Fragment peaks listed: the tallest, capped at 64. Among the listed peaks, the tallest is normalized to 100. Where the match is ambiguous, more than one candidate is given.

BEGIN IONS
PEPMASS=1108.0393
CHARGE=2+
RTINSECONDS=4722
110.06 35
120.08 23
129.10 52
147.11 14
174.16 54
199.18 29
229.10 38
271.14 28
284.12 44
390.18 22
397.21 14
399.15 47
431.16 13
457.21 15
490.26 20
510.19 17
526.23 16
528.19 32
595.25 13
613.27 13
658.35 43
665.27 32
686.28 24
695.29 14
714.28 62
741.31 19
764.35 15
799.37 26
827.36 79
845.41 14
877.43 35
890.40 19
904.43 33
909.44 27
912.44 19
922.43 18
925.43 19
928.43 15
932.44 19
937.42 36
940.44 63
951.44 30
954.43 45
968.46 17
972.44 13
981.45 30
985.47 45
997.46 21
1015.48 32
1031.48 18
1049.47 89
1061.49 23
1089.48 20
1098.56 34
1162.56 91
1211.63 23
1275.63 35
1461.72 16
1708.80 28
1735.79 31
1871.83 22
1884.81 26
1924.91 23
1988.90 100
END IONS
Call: LIPGEDEWILGDLVM[Oxidation]QHAY
Confidence in the match: very strong, 99%
PTMs: oxidation on M15
Molecular formula: C101H151N23O31S
Calculated mass: 2214.0667 Da
Precursor error: -1.2 ppm
Intensity explained: 43%
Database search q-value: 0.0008
Cleavage: one end was not made by the enzyme
Order not shown by the fragments: P3-E7, G11-D12, M15-Q16, H17-Y19
What each peak is:
  199.18 a2
  390.18 y3
  397.21 internal IPGE
  399.15 internal PGED
  431.16 internal DEW
  528.19 internal PGEDE
  665.27 y5
  714.28 internal PGEDEW
  764.35 y6
  877.43 y7
  922.43 b8-H2O
  937.42 y16-H2O^2
  940.44 b8
  985.47 y9-CH4SO
  1049.47 y9
  1098.56 y10-CH4SO
  1162.56 y10
  1275.63 y11
  1461.72 y12
  1924.91 y17-CH4SO
  1988.90 y17

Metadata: Proteins were digested with trypsin.